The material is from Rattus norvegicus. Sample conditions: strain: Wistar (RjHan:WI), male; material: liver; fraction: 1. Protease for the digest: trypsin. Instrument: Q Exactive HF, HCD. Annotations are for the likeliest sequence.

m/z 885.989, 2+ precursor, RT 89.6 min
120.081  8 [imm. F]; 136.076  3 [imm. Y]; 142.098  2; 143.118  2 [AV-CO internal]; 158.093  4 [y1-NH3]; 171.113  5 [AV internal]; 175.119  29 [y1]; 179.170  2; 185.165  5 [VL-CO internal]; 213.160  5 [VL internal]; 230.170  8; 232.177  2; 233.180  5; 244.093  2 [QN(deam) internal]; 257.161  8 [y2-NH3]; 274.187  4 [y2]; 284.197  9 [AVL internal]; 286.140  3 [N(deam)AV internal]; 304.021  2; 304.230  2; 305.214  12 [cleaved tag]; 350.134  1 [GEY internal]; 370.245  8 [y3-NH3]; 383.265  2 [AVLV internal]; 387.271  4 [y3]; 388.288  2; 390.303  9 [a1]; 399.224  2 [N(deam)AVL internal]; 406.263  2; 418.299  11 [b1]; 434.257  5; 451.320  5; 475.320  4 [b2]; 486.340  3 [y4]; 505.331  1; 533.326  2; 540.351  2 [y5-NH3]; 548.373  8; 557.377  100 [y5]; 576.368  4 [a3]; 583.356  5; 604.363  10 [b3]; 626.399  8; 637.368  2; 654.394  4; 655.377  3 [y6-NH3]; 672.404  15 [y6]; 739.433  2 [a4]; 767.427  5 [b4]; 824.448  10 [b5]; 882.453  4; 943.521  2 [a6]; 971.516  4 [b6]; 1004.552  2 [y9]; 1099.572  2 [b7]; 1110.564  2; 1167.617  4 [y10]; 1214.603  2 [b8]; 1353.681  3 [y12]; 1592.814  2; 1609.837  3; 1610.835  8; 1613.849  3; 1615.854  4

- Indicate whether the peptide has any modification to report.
  Yes, it bears a TMTpro tag on the N-terminus and deamidation on N8.

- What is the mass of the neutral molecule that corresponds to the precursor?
  Computed: 1769.963 Da. Method: (m/z − 1.00728) × 2.

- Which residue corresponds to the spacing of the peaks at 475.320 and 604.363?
  The interval measures 129.043 and matches glutamate (E), residue mass 129.043.

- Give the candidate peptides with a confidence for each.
  (tmtpro)-LGEYGFQN(deam)AVLVR, probability 0.99

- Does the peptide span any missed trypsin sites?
  Missed cleavages: none.

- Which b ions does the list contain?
  b1, b2, b3, b4, b5, b6, b7 and b8.